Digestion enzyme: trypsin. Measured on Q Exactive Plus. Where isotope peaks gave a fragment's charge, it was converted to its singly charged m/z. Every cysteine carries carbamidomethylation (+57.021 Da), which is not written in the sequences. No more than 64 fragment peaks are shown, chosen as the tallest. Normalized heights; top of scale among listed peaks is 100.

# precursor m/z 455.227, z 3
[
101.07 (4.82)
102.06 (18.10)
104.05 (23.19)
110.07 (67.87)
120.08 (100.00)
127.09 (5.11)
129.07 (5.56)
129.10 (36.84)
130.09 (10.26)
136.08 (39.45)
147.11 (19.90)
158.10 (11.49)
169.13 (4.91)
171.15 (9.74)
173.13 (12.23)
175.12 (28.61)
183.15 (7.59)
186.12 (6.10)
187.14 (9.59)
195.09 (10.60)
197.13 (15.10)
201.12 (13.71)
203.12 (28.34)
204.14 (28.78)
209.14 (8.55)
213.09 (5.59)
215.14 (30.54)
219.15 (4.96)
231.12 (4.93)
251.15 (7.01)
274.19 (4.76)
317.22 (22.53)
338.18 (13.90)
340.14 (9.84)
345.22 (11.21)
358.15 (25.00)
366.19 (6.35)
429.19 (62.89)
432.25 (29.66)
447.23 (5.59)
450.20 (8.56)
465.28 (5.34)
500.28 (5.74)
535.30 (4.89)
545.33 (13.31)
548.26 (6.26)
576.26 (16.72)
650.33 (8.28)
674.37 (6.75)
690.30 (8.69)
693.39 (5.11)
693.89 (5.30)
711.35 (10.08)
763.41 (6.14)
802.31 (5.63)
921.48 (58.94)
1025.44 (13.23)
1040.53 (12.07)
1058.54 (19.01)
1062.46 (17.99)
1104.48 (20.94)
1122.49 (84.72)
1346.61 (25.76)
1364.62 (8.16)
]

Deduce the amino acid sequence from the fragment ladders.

The neutral mass is 1362.659 Da for the 3+ precursor at m/z 455.227.

Stepping through the y ions from the C-terminus, beginning from water plus a proton (19.018):
y1 147.11: +128.09 = K
y2 204.14: +57.03 = G
y3 317.22: +113.08 = L/I
y4 432.25: +115.03 = D
y5 545.33: +113.08 = L/I
y6 674.37: +129.04 = E
From the end of the y ladder to the whole peptide (MH+): 689.30 = a gap of unknown composition

b series | from N-terminus | start H+ (1.007):
b2 195.09: +194.08 = a mass that would fit G + H
b3 358.15: +163.06 = Y
b4 429.19: +71.04 = A
b5 576.26: +147.07 = F
b6 690.30: +114.04 = N

From these steps alone: (194.08 Da)YAFNELDLGK. Mass does not tell L from I, so L stands for either.

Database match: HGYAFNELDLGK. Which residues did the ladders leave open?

194.08 Da is HG, whose residues add up to 194.080.
Total: 1362.657 Da calculated, 1362.659 Da from the precursor.

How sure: confident, 99%
Fragment assignments:
* 102.06 = Imm-E
* 110.07 = Imm-H
* 120.08 = Imm-F
* 129.10 = y1-H2O+
* 130.09 = y1-NH3+
* 136.08 = Imm-Y
* 147.11 = y1+
* 186.12 = y2-H2O+
* 195.09 = b2+
* 204.14 = y2+
* 317.22 = y3+
* 340.14 = b3-H2O+
* 358.15 = b3+
* 429.19 = b4+
* 432.25 = y4+
* 545.33 = y5+
* 548.26 = a5+
* 576.26 = b5+
* 674.37 = y6+
* 690.30 = b6+
* 802.31 = b7-NH3+